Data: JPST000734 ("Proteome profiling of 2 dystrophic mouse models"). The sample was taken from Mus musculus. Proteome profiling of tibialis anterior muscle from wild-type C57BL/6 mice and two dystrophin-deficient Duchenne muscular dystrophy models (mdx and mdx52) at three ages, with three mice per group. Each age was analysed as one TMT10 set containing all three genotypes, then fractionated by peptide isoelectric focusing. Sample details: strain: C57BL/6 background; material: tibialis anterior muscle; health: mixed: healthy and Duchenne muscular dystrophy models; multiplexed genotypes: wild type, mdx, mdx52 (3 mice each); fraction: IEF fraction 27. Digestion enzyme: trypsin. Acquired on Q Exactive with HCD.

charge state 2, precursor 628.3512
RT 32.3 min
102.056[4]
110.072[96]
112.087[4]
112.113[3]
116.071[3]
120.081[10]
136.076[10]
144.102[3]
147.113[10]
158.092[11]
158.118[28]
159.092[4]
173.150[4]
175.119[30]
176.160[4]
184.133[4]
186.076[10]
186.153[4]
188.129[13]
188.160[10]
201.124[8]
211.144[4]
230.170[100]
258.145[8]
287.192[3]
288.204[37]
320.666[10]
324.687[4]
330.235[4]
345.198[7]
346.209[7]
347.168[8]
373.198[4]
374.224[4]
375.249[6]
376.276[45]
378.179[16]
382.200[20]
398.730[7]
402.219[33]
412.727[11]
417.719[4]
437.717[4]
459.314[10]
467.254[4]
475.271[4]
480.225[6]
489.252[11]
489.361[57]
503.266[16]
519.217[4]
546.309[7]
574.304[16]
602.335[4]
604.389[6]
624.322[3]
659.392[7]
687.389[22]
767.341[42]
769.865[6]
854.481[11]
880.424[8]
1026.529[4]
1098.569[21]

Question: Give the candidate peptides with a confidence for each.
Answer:
- (tmt)-GDSYDLK(tmt) (prob. 99%)

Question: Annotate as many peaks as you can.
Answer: y1 at 376.276, y2 at 489.361, y3 at 604.389, y5 at 854.481, b1 at 287.192, b2 at 402.219, b3 at 489.252, b5 at 767.341, b6 at 880.424, a2 at 374.224, imm(Y) at 136.076, cleaved tag at 230.170

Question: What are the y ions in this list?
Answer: y1, y2, y3 and y5.

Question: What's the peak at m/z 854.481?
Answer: For m/z 854.481, the assignment is y5: the last 5 residues (SYDLK), charge 1+.

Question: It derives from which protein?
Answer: Proto-oncogene vav (Vav1, P27870), residues 438 to 444.

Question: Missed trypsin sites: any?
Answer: Zero.